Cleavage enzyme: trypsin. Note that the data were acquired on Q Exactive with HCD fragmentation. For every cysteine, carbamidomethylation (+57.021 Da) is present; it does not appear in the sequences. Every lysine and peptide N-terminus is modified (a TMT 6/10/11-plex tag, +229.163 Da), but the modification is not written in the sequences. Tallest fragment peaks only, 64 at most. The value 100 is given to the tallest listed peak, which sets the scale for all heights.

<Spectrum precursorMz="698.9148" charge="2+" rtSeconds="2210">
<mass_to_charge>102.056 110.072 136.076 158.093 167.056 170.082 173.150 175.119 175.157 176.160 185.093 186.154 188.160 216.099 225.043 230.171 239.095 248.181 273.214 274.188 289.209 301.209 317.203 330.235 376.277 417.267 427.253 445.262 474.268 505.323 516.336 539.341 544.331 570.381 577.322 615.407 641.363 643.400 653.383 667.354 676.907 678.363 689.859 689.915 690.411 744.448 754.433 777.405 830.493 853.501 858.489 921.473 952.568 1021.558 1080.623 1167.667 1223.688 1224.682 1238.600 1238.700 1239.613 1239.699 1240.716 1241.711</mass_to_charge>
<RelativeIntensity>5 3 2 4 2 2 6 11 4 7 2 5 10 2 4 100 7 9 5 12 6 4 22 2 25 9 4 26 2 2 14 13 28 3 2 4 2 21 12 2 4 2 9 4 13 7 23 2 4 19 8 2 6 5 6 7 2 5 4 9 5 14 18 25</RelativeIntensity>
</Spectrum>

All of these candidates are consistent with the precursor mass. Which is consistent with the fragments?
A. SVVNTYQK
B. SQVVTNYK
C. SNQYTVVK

It is B, SQVVTNYK. Matched ions (b and y): 4 for A, 15 for B and 4 for C.

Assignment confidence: 99%
Matched peaks:
y1 376.277
y2 539.341
y3 653.383
y4 754.433
y5 853.501
y5^2+ 427.253
y6 952.568
y7 1080.623
b1 317.203
b2 445.262
b3 544.331
b4 643.400
b5 744.448
b6 858.489
b7 1021.558
a1 289.209
a2 417.267
a3 516.336
a4 615.407
a6 830.493
precursor-H2O^2+ 689.915
int(TN) 216.099
immonium Y 136.076
intact tag 230.171